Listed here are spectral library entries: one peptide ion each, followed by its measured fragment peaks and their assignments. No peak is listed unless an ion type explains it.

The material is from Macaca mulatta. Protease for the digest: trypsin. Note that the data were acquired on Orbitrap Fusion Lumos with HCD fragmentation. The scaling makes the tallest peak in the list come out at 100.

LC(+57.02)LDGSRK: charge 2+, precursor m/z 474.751
129.102 5 y1-H2O
133.043 4 Imm-C(cam)
147.112 2 y1
246.128 28 a2
274.123 45 b2
338.195 2 y6^2
387.208 1 b3
389.150 4 internal-C(+57.02)LD
390.249 2 y3
409.204 4 y7-H2O^2
409.698 5 y7-NH3^2
416.191 1 internal-DGSR
418.210 38 y7^2
430.237 2 y4-NH3
447.269 35 y4
465.747 2 p-H2O^2
544.283 3 y5-H2O
545.272 2 y5-NH3
562.296 49 y5
657.369 3 y6-H2O
658.360 4 y6-NH3
675.380 100 y6
817.402 2 y7-H2O
818.391 3 y7-NH3
835.414 35 y7
Assignment confidence: 0.99